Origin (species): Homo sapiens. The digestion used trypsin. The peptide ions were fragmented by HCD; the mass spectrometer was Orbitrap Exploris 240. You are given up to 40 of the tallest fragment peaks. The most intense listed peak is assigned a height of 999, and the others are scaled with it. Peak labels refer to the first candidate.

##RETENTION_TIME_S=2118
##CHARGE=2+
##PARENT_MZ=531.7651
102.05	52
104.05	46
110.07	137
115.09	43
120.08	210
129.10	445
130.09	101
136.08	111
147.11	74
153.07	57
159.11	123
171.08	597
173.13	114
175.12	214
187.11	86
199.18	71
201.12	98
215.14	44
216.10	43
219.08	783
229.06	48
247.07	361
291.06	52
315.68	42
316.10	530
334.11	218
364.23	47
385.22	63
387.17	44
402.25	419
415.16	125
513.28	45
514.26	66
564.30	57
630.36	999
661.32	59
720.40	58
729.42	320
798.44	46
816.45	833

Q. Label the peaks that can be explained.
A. 175.12 y1; 402.25 y4; 630.36 y6; 315.68 y6++; 729.42 y7; 816.45 y8; 247.07 b2; 334.11 b3; 385.22 y4-NH3; 513.28 y5-H2O; 514.26 y5-NH3; 798.44 y8-H2O; 229.06 b2-H2O; 316.10 b3-H2O; 415.16 b4-H2O; 219.08 a2; 159.11 internal SV-CO; 187.11 internal SV; 102.05 Imm-E; 104.05 Imm-M

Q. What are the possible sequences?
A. DMSVVEGGLR
P(correct): 0.99
Also possible: -

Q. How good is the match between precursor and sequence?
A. Theoretical m/z 531.7660; mass error -1.8 ppm.

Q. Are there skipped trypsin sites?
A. Missed cleavages: none.

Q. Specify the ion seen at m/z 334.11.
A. That peak, m/z 334.11, is b3: the first 3 residues (DMS), charge 1+.

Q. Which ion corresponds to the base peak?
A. Ion y6 is the peak at m/z 630.36: the last 6 residues (VEGGLR), charge 1+.